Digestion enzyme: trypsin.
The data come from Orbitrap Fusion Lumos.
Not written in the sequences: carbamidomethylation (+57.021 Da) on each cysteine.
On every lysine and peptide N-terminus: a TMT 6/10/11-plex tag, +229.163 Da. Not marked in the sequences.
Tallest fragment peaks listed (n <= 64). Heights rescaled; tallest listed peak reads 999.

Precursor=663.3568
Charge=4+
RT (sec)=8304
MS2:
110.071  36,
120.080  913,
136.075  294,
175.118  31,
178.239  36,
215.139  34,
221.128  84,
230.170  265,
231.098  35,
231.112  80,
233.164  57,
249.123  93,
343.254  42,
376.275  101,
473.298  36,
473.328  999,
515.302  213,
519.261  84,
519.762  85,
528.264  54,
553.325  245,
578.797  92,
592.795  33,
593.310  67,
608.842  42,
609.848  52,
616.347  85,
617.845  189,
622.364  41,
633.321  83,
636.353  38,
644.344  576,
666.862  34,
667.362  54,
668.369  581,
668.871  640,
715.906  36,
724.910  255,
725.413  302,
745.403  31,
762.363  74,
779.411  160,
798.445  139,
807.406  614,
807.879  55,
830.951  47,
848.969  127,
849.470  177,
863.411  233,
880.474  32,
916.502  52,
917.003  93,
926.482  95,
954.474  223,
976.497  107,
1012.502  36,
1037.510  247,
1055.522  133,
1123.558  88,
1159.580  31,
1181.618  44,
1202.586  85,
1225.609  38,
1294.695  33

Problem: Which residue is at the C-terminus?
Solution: Lysine, written K.

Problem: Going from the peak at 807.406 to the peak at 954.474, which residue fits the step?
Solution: Difference 147.068, in line with phenylalanine (F) (residue mass 147.068).

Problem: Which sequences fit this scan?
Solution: IGDEYFTFITECKDPK
Match probability: 0.99

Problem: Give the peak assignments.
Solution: 120.08 imm. F, 136.08 imm. Y, 215.14 internal IT, 221.13 internal FT-CO, 230.17 cleaved tag, 231.10 internal TE, 231.11 internal FT-H2O, 249.12 internal FT, 343.25 b1, 376.28 y1, 473.33 y2, 515.30 b3, 553.33 y5++, 608.84 y6-H2O++, 616.35 a4, 617.85 y6++, 633.32 internal CKD, 644.34 b4, 668.37 y7++, 668.87 y7++ M+1, 715.91 y8-H2O++, 724.91 y8++, 725.41 y8++ M+1, 762.36 internal ECKD, 779.41 a5, 798.45 y9++, 807.41 b5, 848.97 y10++, 849.47 y10++ M+1, 926.48 a6, 954.47 b6, 1037.51 b7-H2O, 1055.52 b7, 1202.59 b8

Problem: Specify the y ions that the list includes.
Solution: y1, y2, y5, y6, y7, y8, y9 and y10.

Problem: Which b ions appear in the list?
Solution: b1, b3, b4, b5, b6, b7 and b8.

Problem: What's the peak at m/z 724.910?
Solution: The peak at m/z 724.910 is the ion y8++, which here means the last 8 residues (ITECKDPK), charge 2+.